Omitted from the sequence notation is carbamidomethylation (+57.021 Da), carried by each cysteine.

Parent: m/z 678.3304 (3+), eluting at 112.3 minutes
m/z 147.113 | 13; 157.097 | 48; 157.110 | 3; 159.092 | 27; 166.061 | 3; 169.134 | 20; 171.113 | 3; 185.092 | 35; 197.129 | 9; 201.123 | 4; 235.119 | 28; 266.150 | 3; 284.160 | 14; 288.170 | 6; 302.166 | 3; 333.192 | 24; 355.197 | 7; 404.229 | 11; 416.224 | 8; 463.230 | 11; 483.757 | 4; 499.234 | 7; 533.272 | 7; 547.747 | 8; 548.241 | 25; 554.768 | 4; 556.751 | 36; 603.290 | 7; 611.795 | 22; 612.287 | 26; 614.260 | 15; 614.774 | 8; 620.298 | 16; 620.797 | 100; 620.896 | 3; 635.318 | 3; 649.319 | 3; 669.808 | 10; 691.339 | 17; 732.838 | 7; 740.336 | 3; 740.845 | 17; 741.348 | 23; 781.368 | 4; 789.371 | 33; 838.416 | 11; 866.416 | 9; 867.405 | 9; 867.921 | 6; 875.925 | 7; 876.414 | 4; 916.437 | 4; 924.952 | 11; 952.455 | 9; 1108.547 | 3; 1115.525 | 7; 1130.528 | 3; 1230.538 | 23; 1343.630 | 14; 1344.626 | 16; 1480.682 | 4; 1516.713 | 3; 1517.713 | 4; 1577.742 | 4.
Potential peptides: {"SPVATPHLDYNFASEAWK": "confident, 99%"}
Chemical formula: C94H133N23O28
Calculated mass: 2031.9690 Da
Mass error: +0.2 ppm
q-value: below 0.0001
Measured neutral mass: 2031.969 Da
Order taken from the database: none
Peak labels:
147.113  y1 +K
333.192  y2 +W
404.229  y3 +A
533.272  y4 +E
620.298  y5 +S
691.339  y6 +A
838.416  y7 +F
952.455  y8 +N
1115.525  y9 +Y
1230.538  y10 +D
1343.630  y11 +L
1480.682  y12 +H
740.845  y12++
1577.742  y13 +P
789.371  y13++
924.952  y16++ +VAT
649.319  y17+++ +P
185.092  b2 +SP
284.160  b3 +V
355.197  b4 +A
866.416  y15-H2O++
916.437  y16-NH3++
266.150  b3-H2O
157.097  a2
169.134  int. PV-CO
171.113  int. VA
197.129  int. PV
235.119  int. PH
463.230  int. PHLD
740.336  int. PHLDYN
159.092  Imm-W
741.348  y12++ isotope
1344.626  y11 isotope

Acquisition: Conditions of this sample: organism: Bdellovibrio bacteriovorus; material: cells; extract: whole cell extract; method: Q Exactive, HCD, 120 min gradient. Cleaved with trypsin. Ions fragmented via HCD.